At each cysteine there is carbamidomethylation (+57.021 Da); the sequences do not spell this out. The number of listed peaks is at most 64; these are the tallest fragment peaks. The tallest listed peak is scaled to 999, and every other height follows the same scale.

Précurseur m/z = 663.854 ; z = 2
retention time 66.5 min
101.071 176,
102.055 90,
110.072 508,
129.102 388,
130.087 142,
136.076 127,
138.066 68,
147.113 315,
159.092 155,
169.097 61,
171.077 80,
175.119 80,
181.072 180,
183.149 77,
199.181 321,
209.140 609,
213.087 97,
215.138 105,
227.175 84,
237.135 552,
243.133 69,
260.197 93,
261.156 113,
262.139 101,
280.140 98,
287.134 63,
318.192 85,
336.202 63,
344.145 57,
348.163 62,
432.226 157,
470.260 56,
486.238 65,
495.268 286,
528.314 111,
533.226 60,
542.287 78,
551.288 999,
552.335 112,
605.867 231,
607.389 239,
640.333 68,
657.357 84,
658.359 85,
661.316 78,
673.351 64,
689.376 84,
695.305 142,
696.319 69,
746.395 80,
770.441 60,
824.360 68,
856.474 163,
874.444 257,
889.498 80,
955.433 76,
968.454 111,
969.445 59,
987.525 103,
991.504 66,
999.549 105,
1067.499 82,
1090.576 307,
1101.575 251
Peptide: HVVNMCLNVIK, probability 99%
PTMs: only the fixed ones
Chemical formula: C57H99N17O15S2
Calculated monoisotopic mass: 1325.6948 Da
Intensity explained: 31%
Bond coverage: 4 of 10
Organism: Nematostella vectensis
Observed mass: 1325.693 Da
Order not fixed by the main ion series: H1-V2, N4-V9
Matched peaks: immonium H at 110.07, y(1)-H2O at 129.10, y(1)-NH3 at 130.09, y(1) at 147.11, a(2) at 209.14, b(2) at 237.14, y(2) at 260.20, b(3)-H2O at 318.19, b(3) at 336.20, y(8) at 991.50, y(9) at 1090.58

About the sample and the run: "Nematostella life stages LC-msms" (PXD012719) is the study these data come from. Sample organism: Nematostella vectensis. Eggs dejellied with cysteine; lysis in 8 M urea/ammonium bicarbonate, DTT/iodoacetamide, trypsin digestion, C18 StageTip desalting; nanoUHPLC 180-min gradient on 50 cm PepMap C18, Q Exactive Plus, data-dependent top-15 HCD. Digestion of the proteins employed trypsin. Precursor fragmentation: HCD.